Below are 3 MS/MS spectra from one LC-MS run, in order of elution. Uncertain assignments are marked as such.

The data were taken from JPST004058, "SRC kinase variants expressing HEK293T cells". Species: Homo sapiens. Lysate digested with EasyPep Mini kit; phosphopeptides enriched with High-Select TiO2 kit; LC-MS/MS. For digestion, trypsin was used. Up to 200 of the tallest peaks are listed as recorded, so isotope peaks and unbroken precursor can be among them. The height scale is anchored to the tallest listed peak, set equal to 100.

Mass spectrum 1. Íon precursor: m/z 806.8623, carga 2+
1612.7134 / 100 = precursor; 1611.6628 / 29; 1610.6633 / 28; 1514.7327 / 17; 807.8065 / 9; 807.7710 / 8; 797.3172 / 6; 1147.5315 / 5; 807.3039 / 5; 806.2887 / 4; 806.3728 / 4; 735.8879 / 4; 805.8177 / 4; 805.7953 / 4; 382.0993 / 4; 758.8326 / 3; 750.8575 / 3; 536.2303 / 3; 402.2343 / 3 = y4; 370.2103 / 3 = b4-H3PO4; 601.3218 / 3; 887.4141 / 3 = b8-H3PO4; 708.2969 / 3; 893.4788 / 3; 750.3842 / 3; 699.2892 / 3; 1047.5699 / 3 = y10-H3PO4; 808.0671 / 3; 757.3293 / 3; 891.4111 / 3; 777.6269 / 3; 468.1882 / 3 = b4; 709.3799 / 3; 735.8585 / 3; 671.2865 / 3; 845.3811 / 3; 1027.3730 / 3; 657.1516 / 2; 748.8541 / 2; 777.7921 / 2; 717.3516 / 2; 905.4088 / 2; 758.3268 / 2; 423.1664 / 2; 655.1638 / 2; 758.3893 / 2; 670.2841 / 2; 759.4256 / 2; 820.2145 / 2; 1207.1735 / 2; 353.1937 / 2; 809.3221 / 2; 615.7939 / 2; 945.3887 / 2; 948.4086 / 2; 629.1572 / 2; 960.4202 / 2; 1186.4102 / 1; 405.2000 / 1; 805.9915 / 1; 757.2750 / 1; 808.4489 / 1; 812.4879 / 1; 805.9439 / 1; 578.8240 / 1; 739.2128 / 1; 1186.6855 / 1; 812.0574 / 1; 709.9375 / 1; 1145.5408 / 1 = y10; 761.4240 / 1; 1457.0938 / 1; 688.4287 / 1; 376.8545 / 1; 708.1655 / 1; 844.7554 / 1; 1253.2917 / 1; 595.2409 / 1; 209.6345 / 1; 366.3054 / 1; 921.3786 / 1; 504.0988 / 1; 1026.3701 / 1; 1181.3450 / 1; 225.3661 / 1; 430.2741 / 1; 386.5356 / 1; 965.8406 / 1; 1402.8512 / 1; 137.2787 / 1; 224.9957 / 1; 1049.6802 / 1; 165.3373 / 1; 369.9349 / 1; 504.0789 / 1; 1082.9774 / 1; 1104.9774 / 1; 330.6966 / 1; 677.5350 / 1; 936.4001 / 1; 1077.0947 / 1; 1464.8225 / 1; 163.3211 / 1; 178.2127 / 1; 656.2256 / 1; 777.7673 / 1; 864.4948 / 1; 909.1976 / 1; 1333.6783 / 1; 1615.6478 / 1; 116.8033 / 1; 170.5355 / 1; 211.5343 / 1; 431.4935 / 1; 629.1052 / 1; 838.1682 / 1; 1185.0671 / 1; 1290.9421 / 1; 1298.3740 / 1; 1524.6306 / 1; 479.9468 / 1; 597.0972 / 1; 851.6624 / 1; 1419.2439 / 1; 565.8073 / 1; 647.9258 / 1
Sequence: KGTT[Phospho]PPRS[Phospho]PEASPK
Match confidence: unlikely
Also possible: KGTT[Phospho]PPRSPEAS[Phospho]PK (unlikely); KGT[Phospho]TPPRS[Phospho]PEASPK (unlikely); KGT[Phospho]TPPRSPEAS[Phospho]PK (unlikely)
Precursor neutral mass: 1611.710 Da

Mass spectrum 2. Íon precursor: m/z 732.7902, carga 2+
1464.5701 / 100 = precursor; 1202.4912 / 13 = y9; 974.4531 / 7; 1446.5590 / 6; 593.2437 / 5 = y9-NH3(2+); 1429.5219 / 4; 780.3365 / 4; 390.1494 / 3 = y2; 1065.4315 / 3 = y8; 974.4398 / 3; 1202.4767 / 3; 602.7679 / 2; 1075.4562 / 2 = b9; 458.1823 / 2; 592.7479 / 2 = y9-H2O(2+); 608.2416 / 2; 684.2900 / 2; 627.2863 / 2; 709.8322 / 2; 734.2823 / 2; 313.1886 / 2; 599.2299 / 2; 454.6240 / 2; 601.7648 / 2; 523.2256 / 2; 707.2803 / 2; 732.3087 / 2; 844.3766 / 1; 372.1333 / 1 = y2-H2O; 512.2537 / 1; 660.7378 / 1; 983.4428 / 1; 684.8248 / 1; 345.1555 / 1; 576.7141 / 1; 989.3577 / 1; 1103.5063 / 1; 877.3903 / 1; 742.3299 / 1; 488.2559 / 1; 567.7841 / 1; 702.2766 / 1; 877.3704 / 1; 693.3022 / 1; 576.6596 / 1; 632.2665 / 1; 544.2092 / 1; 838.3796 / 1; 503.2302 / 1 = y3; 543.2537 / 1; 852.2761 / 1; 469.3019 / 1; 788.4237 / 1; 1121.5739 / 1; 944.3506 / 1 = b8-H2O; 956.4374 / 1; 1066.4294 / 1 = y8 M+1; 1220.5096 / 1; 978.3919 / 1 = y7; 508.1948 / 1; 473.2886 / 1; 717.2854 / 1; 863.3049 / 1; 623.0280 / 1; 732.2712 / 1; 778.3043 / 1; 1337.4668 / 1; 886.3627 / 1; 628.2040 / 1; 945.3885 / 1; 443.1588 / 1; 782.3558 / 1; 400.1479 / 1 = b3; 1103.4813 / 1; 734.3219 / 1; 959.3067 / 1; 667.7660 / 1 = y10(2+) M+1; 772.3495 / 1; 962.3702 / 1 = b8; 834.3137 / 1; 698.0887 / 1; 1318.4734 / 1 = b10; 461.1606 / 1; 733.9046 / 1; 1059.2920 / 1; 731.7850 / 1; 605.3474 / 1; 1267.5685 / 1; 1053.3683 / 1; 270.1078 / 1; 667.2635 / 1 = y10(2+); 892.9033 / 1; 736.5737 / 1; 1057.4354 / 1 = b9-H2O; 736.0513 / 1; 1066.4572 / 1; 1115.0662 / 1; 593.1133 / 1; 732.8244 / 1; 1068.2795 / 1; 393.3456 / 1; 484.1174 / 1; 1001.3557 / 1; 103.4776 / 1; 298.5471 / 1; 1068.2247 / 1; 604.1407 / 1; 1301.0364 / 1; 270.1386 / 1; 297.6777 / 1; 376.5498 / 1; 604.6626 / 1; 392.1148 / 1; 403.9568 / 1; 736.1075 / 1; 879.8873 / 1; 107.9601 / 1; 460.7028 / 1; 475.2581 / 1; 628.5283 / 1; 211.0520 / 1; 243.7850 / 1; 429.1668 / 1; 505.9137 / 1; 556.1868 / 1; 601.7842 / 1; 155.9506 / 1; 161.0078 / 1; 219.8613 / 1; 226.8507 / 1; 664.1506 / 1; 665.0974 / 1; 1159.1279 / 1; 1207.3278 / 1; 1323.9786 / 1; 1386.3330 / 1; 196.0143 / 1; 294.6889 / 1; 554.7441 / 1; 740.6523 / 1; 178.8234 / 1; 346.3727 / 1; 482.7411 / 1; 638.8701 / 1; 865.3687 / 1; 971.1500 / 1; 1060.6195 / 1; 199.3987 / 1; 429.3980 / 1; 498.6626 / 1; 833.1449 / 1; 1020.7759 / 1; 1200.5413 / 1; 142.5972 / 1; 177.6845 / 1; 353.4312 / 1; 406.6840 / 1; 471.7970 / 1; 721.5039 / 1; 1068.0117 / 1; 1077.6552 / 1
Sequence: MMHSNMETLY[Phospho]K
Match confidence: probable
Precursor error: +0.7 ppm
Intensity explained: 53%
Organism: Homo sapiens
Precursor neutral mass: 1463.566 Da

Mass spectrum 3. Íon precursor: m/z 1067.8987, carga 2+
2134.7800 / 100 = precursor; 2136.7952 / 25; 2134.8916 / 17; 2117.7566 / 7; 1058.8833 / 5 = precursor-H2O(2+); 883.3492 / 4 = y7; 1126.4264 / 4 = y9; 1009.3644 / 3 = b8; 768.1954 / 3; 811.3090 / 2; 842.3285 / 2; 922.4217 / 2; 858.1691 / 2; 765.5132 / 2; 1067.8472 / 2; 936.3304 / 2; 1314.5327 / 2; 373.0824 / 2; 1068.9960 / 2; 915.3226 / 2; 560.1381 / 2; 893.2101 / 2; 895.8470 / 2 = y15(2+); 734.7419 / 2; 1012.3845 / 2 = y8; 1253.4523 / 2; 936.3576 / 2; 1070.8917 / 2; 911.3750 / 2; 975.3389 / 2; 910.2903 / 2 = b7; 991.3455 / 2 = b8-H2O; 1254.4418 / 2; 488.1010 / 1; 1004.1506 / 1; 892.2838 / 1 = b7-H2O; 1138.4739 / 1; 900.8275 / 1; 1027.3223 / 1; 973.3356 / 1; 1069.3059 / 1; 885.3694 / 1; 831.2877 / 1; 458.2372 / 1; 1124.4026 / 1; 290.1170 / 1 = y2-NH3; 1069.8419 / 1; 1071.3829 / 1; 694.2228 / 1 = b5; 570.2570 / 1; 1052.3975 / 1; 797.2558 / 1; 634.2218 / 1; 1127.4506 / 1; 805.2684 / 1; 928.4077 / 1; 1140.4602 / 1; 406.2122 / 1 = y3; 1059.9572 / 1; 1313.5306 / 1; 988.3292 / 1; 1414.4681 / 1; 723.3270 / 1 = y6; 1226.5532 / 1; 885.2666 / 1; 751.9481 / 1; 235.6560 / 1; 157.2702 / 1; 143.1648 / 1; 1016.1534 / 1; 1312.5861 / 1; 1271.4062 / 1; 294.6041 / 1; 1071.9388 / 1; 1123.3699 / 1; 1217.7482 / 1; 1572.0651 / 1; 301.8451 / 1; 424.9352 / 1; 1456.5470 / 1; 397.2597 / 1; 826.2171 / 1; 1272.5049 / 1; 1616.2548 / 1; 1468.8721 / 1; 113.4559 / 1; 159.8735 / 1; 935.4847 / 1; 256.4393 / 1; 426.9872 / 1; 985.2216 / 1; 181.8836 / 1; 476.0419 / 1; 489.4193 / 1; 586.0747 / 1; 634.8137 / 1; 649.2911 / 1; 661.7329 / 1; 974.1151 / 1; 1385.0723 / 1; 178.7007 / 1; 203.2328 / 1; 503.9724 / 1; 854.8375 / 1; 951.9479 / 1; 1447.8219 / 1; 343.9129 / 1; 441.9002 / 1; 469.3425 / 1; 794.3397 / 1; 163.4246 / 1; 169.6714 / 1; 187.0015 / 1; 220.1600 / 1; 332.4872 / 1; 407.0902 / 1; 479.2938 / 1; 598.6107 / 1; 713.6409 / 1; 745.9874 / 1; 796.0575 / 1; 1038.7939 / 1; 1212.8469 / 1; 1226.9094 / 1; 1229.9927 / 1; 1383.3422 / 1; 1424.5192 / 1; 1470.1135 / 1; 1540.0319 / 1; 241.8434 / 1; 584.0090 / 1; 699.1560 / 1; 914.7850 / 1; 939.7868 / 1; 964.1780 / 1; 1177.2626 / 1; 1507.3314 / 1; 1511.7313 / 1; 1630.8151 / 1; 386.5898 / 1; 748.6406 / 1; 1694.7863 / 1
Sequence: TY[Phospho]ADYESVNEC[Carbamidomethyl]MEGVC[Carbamidomethyl]K
Match confidence: possible
Also possible: TYADY[Phospho]ESVNEC[Carbamidomethyl]MEGVC[Carbamidomethyl]K (unlikely)
Organism: Homo sapiens
Precursor neutral mass: 2133.783 Da